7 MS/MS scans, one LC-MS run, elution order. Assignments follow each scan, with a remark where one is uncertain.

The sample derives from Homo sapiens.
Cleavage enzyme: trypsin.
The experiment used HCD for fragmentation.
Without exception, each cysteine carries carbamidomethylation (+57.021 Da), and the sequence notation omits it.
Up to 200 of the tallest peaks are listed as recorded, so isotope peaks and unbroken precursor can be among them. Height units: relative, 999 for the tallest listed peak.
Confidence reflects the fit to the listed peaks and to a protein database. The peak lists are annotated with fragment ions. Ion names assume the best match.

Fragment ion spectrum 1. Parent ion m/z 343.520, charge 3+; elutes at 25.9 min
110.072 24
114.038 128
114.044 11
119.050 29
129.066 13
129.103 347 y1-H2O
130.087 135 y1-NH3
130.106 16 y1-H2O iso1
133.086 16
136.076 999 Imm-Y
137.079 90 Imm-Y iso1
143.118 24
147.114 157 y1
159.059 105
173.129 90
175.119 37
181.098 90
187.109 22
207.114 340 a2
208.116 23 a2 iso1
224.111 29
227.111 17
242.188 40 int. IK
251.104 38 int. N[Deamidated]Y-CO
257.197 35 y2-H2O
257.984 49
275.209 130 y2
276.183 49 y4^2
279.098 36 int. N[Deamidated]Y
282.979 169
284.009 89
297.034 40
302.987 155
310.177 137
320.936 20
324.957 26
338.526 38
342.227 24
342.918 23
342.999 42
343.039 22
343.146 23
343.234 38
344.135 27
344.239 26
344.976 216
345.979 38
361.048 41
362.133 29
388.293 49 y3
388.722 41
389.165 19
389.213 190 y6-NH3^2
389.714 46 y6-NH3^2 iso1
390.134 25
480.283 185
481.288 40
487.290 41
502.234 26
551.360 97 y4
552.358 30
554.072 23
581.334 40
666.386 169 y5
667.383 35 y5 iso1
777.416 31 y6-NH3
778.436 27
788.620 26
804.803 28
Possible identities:
1) AYQN[Deamidated]YIKK - 99%
Mods: deamidation on N4; Source protein: Neprilysin (MME, P08473); Protein's organism: Homo sapiens

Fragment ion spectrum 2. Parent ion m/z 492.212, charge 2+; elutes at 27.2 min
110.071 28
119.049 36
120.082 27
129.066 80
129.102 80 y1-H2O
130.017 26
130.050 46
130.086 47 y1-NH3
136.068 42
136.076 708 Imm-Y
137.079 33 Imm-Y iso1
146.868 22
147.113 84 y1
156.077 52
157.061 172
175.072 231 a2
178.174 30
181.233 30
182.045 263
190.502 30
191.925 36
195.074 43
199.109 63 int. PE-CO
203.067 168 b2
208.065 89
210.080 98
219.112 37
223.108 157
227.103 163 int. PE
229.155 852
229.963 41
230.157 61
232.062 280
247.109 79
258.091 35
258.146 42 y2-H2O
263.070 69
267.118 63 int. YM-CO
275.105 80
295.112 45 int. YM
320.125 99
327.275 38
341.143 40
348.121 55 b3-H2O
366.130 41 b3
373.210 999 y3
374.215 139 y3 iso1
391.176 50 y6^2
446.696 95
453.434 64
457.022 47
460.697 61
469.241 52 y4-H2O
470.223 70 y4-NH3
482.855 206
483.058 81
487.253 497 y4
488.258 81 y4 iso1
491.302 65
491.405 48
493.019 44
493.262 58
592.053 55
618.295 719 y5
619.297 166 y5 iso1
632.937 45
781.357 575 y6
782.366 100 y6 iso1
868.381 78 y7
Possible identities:
1) N[Deamidated]SYMNPEK - 99%
Mods: deamidation on N1; Source protein: Neprilysin (MME, P08473); Protein's organism: Homo sapiens

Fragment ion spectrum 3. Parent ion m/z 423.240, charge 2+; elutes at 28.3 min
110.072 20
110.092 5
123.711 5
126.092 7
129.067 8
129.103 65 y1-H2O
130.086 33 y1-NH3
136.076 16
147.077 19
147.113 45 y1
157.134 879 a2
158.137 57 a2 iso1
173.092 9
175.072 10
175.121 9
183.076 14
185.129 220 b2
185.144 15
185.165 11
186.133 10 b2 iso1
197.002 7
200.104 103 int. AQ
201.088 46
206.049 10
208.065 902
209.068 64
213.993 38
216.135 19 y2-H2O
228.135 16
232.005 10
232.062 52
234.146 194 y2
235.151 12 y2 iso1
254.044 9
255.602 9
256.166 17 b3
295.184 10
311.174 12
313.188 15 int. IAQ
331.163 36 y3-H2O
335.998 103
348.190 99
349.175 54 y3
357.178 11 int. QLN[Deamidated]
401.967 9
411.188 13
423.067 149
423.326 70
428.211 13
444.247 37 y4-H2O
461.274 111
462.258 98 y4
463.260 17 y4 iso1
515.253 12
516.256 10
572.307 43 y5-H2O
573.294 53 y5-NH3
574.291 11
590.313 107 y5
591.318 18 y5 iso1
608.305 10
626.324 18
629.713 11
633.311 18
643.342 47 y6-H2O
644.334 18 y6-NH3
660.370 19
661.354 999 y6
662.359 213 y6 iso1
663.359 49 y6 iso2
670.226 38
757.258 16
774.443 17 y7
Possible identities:
1) AIAQLN[Deamidated]SK - 70%
2) AIAQ[Deamidated]LNSK - 20%
Source protein: Neprilysin (MME, P08473); Protein's organism: Homo sapiens

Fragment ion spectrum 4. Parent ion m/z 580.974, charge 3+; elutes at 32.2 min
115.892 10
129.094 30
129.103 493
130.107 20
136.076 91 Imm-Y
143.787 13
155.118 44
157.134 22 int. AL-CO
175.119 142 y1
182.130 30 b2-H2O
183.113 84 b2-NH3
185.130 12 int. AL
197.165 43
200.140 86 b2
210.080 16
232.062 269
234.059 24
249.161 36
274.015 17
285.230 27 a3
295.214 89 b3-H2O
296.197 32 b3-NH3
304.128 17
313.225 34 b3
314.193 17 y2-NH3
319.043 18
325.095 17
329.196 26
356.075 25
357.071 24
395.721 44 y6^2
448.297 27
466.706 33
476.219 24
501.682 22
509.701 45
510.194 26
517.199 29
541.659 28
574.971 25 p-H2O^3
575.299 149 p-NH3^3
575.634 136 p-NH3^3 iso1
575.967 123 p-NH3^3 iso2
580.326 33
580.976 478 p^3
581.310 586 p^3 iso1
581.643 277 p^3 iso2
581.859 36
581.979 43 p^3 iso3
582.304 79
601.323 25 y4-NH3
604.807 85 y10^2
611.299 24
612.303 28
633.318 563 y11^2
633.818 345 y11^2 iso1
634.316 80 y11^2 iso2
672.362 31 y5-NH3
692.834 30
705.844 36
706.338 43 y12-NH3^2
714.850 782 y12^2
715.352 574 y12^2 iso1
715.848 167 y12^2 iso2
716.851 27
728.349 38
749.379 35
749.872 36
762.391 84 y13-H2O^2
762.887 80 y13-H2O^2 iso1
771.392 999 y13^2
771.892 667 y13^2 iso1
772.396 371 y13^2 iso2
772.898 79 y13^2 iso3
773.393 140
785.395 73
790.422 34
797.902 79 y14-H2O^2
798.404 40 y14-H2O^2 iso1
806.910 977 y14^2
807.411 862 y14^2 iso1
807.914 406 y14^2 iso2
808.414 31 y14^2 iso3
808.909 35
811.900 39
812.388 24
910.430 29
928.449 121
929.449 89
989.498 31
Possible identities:
1) KALYGTTSETATWRR - 99%
Mods: none; Source protein: Neprilysin (MME, P08473); Protein's organism: Homo sapiens

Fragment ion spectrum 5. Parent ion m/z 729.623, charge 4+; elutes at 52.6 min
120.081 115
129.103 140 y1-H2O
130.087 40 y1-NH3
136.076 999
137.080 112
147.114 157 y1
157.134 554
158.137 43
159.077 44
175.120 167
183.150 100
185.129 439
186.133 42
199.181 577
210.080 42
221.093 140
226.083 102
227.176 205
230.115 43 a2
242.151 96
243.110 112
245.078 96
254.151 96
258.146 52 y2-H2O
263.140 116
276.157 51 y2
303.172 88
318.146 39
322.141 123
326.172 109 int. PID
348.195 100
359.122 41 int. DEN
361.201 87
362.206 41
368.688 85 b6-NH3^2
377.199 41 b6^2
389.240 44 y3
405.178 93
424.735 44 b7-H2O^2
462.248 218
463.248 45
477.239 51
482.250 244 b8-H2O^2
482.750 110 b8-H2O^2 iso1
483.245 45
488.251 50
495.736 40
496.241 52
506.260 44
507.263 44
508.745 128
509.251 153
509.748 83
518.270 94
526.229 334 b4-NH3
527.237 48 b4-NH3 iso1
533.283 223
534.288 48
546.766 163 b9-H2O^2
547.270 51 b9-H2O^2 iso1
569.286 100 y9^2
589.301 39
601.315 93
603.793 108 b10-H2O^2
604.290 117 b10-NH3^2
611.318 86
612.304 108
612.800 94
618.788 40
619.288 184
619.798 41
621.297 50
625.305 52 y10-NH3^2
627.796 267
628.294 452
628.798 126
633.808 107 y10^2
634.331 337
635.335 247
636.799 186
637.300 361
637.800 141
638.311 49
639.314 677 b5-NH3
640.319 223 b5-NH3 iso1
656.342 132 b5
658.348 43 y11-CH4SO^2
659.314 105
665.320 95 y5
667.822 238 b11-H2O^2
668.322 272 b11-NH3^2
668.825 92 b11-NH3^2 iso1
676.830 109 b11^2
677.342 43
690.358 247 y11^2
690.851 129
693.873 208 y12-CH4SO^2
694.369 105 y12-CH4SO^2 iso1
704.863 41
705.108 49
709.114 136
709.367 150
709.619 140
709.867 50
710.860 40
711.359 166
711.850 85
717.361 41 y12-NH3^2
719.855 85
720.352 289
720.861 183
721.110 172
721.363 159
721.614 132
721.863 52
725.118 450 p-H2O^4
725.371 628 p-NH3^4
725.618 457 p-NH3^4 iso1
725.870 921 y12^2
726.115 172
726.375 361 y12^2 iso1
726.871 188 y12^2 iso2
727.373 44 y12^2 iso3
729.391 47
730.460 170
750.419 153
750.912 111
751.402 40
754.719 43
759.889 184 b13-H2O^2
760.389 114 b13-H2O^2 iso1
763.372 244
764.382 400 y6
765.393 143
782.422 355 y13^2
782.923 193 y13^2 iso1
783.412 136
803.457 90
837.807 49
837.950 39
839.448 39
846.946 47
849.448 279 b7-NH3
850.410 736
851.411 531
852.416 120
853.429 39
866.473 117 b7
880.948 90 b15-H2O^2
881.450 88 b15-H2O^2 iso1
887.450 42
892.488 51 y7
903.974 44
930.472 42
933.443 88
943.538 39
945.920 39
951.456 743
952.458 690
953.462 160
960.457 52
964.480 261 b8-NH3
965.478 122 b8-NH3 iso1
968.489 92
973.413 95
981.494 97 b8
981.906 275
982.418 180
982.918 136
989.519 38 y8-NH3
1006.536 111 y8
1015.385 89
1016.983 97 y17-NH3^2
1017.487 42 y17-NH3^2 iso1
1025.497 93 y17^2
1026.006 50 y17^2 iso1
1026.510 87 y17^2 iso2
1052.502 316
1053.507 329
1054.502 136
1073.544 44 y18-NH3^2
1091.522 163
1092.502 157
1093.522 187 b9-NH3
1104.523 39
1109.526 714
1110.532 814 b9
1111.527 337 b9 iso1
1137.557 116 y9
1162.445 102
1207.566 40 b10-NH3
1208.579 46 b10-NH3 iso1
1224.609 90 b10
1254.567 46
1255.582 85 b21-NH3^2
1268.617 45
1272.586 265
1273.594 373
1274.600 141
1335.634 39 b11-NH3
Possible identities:
1) QEERLPIDENQLALEMNKVM[Oxidation]ELEK - 98%
Mods: oxidation on M20; Source protein: Neprilysin (MME, P08473); Protein's organism: Homo sapiens
Likely co-fragmented peptide: ALYGTTSETATWR [z=2] - 175.120: y1; 185.129: b2; 348.195: b3; 361.201: y2; 462.248: y3; 506.260: b5; 533.283: y4; 634.331: y5; 763.372: y6; 850.410: y7; 951.456: y8; 1052.502: y9; 1109.526: y10; 1272.586: y11

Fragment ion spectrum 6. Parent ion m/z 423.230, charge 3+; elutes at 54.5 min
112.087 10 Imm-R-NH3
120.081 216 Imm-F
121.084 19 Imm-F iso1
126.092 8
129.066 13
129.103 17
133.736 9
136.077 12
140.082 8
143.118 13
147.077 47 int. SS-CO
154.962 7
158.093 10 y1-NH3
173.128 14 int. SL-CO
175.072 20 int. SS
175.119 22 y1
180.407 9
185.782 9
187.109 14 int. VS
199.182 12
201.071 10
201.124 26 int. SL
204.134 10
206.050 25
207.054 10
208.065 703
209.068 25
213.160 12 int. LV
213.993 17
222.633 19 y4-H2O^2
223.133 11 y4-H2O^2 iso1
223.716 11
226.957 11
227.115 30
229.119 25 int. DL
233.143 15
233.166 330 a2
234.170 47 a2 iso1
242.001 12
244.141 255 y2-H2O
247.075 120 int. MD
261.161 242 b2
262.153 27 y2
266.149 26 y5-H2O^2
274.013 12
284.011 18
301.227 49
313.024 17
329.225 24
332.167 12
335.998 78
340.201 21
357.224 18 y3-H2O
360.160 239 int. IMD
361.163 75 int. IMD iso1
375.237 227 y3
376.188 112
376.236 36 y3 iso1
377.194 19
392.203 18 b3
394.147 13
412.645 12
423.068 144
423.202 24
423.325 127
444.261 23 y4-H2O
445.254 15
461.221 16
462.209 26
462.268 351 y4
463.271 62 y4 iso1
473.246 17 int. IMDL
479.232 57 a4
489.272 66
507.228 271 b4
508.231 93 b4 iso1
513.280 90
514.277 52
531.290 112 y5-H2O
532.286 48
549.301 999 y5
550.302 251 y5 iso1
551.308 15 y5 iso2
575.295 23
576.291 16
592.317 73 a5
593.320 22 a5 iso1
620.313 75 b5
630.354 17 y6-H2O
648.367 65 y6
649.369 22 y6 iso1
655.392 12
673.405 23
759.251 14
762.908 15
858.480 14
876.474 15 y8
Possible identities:
1) FIMDLVSSLSR - 99%
Mods: none; Source protein: Neprilysin (MME, P08473); Protein's organism: Homo sapiens

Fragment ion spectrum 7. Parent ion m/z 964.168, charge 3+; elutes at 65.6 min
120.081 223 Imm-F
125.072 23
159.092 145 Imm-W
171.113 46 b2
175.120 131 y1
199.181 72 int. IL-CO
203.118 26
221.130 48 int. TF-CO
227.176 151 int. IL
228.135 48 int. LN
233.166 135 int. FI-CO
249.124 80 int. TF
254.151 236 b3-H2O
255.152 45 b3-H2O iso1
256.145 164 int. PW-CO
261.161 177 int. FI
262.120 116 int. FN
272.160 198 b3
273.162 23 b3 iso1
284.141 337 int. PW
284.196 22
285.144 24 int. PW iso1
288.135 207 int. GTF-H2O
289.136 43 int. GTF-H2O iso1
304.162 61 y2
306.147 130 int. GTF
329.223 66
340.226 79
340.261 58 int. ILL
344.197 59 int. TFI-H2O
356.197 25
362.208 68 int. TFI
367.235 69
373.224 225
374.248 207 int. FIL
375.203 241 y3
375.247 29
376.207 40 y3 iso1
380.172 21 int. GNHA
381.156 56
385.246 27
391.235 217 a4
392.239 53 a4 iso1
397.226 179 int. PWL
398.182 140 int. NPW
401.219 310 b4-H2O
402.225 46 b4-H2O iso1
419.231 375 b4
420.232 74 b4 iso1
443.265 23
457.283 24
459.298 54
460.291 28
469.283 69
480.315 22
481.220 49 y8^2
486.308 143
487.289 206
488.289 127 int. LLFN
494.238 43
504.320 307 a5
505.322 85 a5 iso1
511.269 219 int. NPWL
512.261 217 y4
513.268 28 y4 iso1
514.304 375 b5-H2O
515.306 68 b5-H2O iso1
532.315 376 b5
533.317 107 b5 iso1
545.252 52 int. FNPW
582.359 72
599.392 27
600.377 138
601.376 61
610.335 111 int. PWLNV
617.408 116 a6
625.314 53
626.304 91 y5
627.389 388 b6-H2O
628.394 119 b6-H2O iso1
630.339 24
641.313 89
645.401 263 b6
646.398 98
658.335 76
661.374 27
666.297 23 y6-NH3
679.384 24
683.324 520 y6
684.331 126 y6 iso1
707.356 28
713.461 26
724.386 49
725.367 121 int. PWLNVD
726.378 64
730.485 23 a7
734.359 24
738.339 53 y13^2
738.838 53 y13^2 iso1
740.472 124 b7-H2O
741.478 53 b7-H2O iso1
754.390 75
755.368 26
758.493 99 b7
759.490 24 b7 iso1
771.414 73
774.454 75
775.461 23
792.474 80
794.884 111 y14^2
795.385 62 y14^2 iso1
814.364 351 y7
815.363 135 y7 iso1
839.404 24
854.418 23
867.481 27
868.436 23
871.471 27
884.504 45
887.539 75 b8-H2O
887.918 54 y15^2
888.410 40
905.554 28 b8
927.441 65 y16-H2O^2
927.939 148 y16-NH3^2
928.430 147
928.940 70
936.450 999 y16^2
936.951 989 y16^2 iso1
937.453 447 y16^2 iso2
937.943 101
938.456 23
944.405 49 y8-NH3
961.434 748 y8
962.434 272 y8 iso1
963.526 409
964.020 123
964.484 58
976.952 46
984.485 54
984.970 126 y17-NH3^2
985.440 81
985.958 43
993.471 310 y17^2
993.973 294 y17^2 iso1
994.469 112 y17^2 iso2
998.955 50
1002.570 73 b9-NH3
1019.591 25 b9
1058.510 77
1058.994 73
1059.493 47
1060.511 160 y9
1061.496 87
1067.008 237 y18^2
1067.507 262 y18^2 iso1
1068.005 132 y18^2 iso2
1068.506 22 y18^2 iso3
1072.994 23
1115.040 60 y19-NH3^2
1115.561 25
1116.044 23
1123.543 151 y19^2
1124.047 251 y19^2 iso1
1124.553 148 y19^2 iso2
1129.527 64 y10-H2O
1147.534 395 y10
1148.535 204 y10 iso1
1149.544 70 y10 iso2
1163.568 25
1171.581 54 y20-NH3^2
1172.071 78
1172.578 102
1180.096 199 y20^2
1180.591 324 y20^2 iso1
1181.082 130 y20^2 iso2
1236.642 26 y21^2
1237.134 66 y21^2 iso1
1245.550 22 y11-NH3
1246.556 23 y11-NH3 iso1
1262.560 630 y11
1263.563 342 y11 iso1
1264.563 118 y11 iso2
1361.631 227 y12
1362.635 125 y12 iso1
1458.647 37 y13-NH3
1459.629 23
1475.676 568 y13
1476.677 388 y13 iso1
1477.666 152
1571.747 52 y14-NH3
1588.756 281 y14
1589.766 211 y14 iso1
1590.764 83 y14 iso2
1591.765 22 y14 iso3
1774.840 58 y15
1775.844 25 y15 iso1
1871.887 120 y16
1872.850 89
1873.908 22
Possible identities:
1) LGTFILLFNPWLNVDSVFMGNHAER - 99%
Mods: none; Source protein: Protein-glutamine gamma-glutamyltransferase E (TGM3, Q08188); Protein's organism: Homo sapiens